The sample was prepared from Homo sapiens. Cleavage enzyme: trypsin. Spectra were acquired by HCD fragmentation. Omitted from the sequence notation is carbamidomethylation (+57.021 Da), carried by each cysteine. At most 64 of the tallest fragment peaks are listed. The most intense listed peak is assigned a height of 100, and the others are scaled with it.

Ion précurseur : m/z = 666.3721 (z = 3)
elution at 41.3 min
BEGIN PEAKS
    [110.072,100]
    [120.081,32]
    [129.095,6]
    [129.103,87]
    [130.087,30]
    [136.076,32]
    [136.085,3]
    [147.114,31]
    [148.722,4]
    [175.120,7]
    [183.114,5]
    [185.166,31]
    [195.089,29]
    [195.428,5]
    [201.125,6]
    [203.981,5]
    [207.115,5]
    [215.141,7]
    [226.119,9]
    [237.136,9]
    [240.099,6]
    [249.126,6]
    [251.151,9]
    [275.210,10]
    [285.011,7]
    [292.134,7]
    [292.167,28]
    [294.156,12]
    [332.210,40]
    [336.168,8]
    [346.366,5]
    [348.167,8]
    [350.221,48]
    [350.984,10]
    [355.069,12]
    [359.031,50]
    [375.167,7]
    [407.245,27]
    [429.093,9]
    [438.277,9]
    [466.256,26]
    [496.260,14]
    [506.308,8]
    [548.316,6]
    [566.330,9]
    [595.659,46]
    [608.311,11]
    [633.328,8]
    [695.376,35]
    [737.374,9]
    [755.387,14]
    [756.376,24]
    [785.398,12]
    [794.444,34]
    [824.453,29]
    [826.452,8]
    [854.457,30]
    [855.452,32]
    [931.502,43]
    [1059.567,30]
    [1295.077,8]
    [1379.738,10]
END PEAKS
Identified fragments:
147.114	y1 +K
275.210	y2 +K
438.277	y3 +Y
566.330	y4 +Q
695.376	y5 +E
794.444	y6 +V
931.502	y7 +H
466.256	y7 2+
824.453	y14 2+
595.659	y15 3+ +H
350.221	b3 +VIH
407.245	b4 +G
506.308	b5 +V
129.103	y1-H2O
130.087	y1-NH3
332.210	b3-H2O
185.166	a2
195.089	int HG
237.136	int VH
251.151	int IH
292.134	int QY
292.167	int YK
294.156	int HGV
110.072	immonium H
120.081	immonium F
136.076	immonium Y
Potential peptides:
- VIHGVINSFVHVEQYKK (very strong)
Molecular formula: C93H145N25O24
Calculated mass: 1996.0894 Da
Precursor error: +2.5 ppm
Bonds covered: 11 of 16
Species: Homo sapiens
Observed mass: 1996.094 Da
Stretches of unproven order: V1-I2, I6-V10